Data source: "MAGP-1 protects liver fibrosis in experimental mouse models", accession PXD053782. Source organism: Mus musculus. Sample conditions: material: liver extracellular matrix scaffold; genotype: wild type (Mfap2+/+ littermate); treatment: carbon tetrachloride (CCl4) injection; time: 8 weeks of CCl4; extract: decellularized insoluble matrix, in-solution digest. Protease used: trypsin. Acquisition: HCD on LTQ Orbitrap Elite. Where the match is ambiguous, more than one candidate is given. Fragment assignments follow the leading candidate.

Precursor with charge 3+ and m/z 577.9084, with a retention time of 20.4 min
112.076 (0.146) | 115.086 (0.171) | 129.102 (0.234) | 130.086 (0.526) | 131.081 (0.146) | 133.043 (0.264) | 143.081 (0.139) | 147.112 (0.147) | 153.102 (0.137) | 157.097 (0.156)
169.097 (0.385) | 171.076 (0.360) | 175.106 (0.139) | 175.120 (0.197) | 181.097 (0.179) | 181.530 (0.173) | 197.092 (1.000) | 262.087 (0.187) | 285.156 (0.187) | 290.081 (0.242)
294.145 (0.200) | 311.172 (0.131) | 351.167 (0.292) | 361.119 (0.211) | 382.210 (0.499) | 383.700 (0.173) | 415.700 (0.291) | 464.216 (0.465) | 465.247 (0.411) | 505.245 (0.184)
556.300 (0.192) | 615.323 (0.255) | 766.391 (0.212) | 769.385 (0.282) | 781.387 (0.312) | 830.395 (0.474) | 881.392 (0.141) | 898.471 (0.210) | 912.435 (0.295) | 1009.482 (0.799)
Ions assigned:
- y1+, 147.112
- y6+, 781.387
- y7+, 912.435
- y8+, 1009.482
- y8++, 505.245
- y1-H2O+, 129.102
- y1-NH3+, 130.086
- a2+, 175.106
- internal-C[+57.0215]EA, 361.119
- imm. C(cam), 133.043
Best hit: TTC[+57.0215]EAC[+57.0215]PMGYREEK - very likely, 90%
Calculated mass: 1730.7062 Da; Precursor mass error: -1.6 ppm; Intensity explained: 28%; Bonds covered: 4 of 13; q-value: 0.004; From protein: von Willebrand factor (Vwf, Q8CIZ8); Neutral mass: 1730.703 Da